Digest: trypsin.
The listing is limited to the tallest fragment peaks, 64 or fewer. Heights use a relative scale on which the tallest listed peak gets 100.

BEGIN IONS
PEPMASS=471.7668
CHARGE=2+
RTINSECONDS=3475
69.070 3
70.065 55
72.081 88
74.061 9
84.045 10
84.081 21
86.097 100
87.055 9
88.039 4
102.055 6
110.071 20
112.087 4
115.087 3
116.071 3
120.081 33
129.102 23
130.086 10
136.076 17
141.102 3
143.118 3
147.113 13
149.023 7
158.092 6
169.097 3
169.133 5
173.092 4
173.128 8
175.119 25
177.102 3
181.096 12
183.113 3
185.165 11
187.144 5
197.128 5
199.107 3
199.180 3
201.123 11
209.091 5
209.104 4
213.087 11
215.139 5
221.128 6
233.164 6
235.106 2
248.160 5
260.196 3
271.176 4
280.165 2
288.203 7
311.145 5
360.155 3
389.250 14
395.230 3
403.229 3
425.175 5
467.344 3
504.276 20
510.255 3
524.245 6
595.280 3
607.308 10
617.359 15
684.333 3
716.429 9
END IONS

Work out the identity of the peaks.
{"175.119": "y1", "288.203": "y2", "389.250": "y3", "504.276": "y4", "617.359": "y5", "716.429": "y6", "158.092": "y1-NH3", "271.176": "y2-NH3", "209.091": "b2-H2O", "102.055": "a1", "199.107": "a2", "169.133": "int. PV-CO", "187.144": "int. TL-CO", "197.128": "int. PV", "215.139": "int. TL", "70.065": "imm(P)", "72.081": "imm(V)", "74.061": "imm(T)", "84.045": "imm(E-H2O)", "86.097": "imm(L/I)", "88.039": "imm(D)", "112.087": "imm(R-NH3)"}

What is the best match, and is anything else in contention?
{"EPVIDTLR": "99%"}